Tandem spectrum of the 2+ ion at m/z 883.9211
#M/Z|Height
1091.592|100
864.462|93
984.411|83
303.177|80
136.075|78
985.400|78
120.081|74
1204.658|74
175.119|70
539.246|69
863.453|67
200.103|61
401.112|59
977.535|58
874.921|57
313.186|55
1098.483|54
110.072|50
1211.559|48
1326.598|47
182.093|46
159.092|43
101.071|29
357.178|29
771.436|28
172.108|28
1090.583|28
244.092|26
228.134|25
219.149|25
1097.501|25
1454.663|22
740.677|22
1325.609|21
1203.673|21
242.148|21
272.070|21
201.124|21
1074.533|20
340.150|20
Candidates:
1) QALQDLLSEYMGN(deam)AGR | fairly high, 95%
Mods: deamidation on N13
Molecular formula: C74H119N21O27S
Monoisotopic mass: 1765.8305 Da
Error: -1.6 ppm
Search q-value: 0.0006
Source protein: Catenin alpha-1 (CTNNA1, P35221)
Location: 342-357
Annotation: 101.07 [a1], 136.08 [imm(Y)], 172.11 [a2], 175.12 [y1], 182.09 [b2-H2O], 200.10 [b2], 201.12 [internal LS], 242.15 [internal LQ], 244.09 [internal QD], 303.18 [y3], 313.19 [b3], 357.18 [internal LQD], 539.25 [b5-NH3], 874.92 [precursor-H2O 2+], 985.40 [y9], 1098.48 [y10], 1326.60 [y12], 1454.66 [y13]

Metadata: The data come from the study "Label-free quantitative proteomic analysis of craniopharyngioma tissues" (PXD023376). The analysed material came from Homo sapiens. Conditions of this sample: material: tumor tissue; clinical group: papillary craniopharyngioma. The proteins were cleaved with trypsin. MS2 spectra: HCD, acquired on Q Exactive Plus.